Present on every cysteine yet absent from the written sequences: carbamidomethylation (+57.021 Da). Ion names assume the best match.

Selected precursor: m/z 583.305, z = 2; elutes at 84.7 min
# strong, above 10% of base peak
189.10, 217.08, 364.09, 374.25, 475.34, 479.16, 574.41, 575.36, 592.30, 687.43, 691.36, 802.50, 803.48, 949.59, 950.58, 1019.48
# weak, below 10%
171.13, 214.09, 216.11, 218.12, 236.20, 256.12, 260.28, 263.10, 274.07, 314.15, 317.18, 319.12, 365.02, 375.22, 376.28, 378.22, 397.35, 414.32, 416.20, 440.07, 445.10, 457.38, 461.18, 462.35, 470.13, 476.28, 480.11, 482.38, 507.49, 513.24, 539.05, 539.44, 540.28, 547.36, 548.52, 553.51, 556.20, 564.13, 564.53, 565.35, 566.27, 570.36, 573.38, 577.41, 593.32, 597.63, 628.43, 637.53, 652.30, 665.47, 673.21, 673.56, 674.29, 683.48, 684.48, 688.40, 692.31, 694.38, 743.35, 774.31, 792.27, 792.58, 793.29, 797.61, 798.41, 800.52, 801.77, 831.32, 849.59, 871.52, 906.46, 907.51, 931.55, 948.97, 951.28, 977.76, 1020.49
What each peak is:
260.28,y2
317.18,y3
374.25,y4
475.34,y5
687.43,y7
802.50,y8
949.59,y9
217.08,b2
364.09,b3
479.16,b4
592.30,b5
691.36,b6
792.27,b7
906.46,b9
1019.48,b10
931.55,y9-H2O
461.18,b4-H2O
774.31,b7-H2O
189.10,a2
365.02,b3 iso1
375.22,y4 iso1
462.35,b4-H2O iso1
476.28,y5 iso1
480.11,b4 iso1
593.32,b5 iso1
688.40,y7 iso1
692.31,b6 iso1
803.48,y8 iso1
907.51,b9 iso1
950.58,y9 iso1
1020.49,b10 iso1
What it could be:
1) SEFDLVTGGIK [almost certain]
Modified residues: none | Molecular formula: C52H84N12O18 | Intensity explained: 71% | Cleavages seen: 9 of 10 | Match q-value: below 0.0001 | Protein match: Cilia- and flagella-associated protein 52 (AB1Y20_020714, A0AB34JYV6) | Residues: 165-175 | Protein's organism: Prymnesium parvum

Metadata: Source species: Prymnesium parvum. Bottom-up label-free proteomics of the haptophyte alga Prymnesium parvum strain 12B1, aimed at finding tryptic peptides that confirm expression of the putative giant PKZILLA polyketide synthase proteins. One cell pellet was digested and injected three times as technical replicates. Sample conditions: strain: 12B1; material: lyophilized cell pellet; extract: tryptic peptides (urea/SDS lysate). Proteolysis was carried out with trypsin. Mass spectrometer: Orbitrap Fusion. Fragmentation method: CID. Fragment tolerance: 0.5 m/z.